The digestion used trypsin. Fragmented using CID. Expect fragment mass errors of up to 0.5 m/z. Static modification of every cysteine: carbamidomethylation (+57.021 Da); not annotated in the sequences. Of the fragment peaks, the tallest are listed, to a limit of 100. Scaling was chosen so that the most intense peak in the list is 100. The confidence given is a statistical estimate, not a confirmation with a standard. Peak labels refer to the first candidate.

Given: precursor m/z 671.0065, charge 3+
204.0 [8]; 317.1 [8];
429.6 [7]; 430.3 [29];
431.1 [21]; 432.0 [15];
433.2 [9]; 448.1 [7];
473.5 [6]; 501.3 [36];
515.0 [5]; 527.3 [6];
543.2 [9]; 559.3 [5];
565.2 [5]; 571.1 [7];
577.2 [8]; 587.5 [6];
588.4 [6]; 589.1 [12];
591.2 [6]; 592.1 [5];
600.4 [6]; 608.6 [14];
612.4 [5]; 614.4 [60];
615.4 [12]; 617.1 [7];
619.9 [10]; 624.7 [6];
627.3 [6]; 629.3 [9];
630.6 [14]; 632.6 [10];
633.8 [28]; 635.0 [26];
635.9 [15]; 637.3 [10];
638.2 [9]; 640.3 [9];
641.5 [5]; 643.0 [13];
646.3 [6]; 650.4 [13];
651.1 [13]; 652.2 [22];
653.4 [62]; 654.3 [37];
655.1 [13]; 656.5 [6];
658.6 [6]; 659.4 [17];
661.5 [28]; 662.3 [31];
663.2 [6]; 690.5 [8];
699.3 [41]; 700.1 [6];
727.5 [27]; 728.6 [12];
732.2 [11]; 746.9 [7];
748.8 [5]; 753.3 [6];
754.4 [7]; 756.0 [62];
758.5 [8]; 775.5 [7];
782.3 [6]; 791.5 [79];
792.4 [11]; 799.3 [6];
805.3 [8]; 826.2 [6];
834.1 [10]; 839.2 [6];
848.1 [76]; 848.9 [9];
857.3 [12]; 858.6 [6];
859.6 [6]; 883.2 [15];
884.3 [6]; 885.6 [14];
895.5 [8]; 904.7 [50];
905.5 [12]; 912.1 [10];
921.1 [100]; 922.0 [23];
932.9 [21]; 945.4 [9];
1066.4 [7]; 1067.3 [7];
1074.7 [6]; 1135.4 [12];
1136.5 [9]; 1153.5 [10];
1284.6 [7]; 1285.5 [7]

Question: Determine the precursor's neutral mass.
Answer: The expression (m/z − 1.00728) × 3 evaluates to 2009.998 Da.

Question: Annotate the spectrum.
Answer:
mz,ion
204.0,y_2
317.1,y_3
430.3,y_4
501.3,y_5
577.2,b_12(2+)
614.4,y_6
615.4,y_6 13C
633.8,b_13-H2O(2+)
643.0,b_13(2+)
659.4,b_8
690.5,b_14-H2O(2+)
699.3,b_14(2+)
727.5,y_7
728.6,y_7 13C
746.9,b_15-H2O(2+)
748.8,y_14(2+)
756.0,b_15(2+)
782.3,b_16-H2O(2+)
791.5,b_16(2+)
848.1,b_17(2+)
857.3,y_16(2+)
858.6,y_8
885.6,y_17(2+)
895.5,b_18-H2O(2+)
904.7,b_18(2+)
912.1,y_18-H2O(2+)
921.1,y_18(2+)
932.9,b_19(2+)
945.4,y_9
1066.4,b_11
1074.7,y_10
1153.5,b_12
1284.6,b_13
1285.5,b_13 13C

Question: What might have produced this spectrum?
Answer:
#1 AVAGDTSGDYESMLLALLGK: 0.99

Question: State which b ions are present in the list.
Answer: b8, b11, b12, b13, b14, b15, b16, b17, b18 and b19.